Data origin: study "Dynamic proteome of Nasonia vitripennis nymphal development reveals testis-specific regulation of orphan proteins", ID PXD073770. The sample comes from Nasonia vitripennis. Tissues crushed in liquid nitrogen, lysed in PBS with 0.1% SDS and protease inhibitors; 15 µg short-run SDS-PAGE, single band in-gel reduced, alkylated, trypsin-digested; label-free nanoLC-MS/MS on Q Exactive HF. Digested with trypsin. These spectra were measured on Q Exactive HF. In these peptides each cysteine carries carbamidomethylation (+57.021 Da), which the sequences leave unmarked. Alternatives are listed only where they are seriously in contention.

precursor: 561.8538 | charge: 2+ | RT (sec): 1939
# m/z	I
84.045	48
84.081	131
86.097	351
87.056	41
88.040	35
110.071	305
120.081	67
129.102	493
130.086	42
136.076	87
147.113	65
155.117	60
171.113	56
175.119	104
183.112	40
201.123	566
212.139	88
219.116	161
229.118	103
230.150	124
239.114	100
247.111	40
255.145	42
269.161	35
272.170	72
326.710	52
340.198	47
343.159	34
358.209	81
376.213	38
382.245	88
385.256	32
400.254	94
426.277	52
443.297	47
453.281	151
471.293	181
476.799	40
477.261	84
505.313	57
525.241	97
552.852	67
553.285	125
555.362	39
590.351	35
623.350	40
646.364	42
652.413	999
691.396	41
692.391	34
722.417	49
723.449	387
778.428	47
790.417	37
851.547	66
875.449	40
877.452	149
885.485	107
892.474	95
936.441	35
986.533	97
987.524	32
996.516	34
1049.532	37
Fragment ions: 84.081 imm K-NH3, 86.097 imm L/I, 171.113 b2, 175.119 y1, 212.139 int(TK-H2O), 230.150 int(TK), 255.145 y2-NH3, 272.170 y2, 326.710 y6++, 358.209 int(GTKA), 382.245 b4-H2O, 385.256 y3, 400.254 b4, 426.277 b9++, 443.297 a5, 453.281 b5-H2O, 471.293 b5, 476.799 y9++, 505.313 y10++, 552.852 precursor-H2O++, 555.362 y5, 652.413 y6, 723.449 y7, 851.547 b9
Peptide matches:
- IGTKAPGIIPR | 99%
PTMs: none
Explained intensity: 48%
Backbone bonds with an ion: 8 of 10
Measured neutral mass: 1121.693 Da